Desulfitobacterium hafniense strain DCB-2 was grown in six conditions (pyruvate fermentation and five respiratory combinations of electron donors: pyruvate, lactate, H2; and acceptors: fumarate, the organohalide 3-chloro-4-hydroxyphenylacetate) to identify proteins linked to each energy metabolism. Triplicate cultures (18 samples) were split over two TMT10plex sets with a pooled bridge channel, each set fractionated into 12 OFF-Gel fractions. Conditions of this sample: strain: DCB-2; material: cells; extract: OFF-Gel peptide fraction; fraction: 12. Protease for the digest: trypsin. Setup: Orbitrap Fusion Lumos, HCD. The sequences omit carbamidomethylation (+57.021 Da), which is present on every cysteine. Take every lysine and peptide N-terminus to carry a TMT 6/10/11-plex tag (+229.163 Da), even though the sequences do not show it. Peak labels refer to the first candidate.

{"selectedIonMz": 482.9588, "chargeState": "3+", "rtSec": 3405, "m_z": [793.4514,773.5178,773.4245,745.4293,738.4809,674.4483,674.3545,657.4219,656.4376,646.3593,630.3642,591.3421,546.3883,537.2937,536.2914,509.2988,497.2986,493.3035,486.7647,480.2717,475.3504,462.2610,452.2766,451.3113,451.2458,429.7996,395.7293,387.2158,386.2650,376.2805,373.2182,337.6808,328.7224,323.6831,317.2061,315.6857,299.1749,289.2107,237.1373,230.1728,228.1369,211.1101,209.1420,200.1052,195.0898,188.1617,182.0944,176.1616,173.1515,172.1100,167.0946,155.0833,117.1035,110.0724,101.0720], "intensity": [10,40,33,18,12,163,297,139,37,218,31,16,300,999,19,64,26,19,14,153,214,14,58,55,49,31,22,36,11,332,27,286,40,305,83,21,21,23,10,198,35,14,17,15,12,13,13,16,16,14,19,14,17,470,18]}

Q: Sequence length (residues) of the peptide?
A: The peptide is 9 residues long.

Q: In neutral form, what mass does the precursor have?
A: The value is 1445.855 Da, the product of (m/z − 1.00728) and 3.

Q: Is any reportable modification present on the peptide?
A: No.

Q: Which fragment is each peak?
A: Q immonium (101.07); H immonium (110.07); internal GH-CO (167.09); internal QA-CO (172.11); internal GH (195.09); internal QA (200.11); internal HV-CO (209.14); internal VQ (228.14); intact tag (230.17); internal HV (237.14); a1 (289.21); internal VQA (299.17); b1 (317.21); b4++ (337.68); y1 (376.28); b5++ (387.22); b6++ (451.25); a2 (452.28); b2-H2O (462.26); y2 (475.35); b2 (480.27); b7++ (486.76); a3 (509.30); b3 (537.29); y3 (546.39); a4 (646.36); y4-H2O (656.44); y4-NH3 (657.42); b4 (674.35); y4 (674.45); a5 (745.43); b5 (773.42); y5 (773.52)

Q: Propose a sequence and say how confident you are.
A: SYGHVQAVK, 0.99